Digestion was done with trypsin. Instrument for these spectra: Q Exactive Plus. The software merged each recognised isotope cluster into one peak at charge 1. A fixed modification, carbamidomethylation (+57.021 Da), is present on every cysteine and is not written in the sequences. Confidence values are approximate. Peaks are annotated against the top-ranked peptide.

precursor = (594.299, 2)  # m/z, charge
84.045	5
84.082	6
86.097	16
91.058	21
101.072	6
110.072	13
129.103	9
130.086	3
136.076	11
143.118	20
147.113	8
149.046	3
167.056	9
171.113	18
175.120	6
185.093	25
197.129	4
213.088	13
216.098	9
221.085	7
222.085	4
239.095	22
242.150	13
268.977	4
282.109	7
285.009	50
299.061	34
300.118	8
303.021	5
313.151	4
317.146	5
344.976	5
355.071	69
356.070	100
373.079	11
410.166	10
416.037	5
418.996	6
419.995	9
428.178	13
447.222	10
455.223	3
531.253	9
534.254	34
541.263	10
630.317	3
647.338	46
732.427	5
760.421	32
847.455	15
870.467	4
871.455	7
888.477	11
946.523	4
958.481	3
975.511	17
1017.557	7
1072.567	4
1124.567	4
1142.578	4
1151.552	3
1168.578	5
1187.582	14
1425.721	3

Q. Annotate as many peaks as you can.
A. y1 at 147.11, y4 at 447.22, y5 at 534.25, y6 at 647.34, y7 at 760.42, y8 at 888.48, y9 at 975.51, y10 at 1072.57, b2 at 213.09, b3 at 300.12, b4 at 428.18, b5 at 541.26, y1-H2O at 129.10, y1-NH3 at 130.09, y6-NH3 at 630.32, y8-H2O at 870.47, y8-NH3 at 871.46, y9-NH3 at 958.48, b3-H2O at 282.11, b4-H2O at 410.17, a2 at 185.09, PSQ internal at 313.15, Imm-E-H2O at 84.05, Imm-K-NH3 at 84.08, Imm-L/I at 86.10, Imm-Q at 101.07

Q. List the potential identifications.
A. DPSQIISGNEK
Reliability: 0.99
Lower-ranked matches: none

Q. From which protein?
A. Glycine--tRNA ligase beta subunit (glyS, A0AB37VI91), residues 311 to 321.

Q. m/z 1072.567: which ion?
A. Ion: y10. m/z: 1072.567. Corresponds to the last 10 residues (PSQIISGNEK), charge 1+.